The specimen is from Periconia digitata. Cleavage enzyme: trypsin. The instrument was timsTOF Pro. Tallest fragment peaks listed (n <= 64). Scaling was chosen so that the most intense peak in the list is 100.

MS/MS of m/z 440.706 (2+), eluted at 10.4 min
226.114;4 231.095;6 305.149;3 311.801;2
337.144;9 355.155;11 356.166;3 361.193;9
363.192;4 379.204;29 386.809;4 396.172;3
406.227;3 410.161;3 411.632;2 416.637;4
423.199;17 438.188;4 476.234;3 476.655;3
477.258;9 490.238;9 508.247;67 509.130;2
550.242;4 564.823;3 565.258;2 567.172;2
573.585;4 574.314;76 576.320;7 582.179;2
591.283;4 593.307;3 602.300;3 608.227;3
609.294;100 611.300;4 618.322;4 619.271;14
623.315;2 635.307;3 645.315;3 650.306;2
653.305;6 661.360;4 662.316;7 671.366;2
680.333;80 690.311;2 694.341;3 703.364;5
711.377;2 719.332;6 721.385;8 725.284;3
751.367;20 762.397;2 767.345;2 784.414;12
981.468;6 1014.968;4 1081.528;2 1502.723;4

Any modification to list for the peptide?
No, none to report.

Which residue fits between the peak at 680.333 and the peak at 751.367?
Here the gap is 71.034, a match for alanine (A) with its residue mass of 71.037.

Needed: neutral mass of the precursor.
879.397 Da, the result of (m/z minus 1.00728) times 2.

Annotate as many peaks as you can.
int(TE) at 231.10, y5++ at 305.15, b4-H2O at 355.16, y3-H2O at 361.19, y3 at 379.20, y4-H2O at 490.24, y4 at 508.25, y5-H2O at 591.28, y5 at 609.29, y6-H2O at 662.32, y6 at 680.33, y7 at 751.37

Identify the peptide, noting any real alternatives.
EAATEFGR
Posterior probability: 99%

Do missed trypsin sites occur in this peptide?
Count: 0.

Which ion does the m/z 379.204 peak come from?
Ion y3 is the peak at m/z 379.204: the last 3 residues (FGR), charge 1+.

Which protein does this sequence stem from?
K Homology domain-containing protein (PDIGIT_LOCUS5230, A0A9W4XKT4), residues 227 to 234.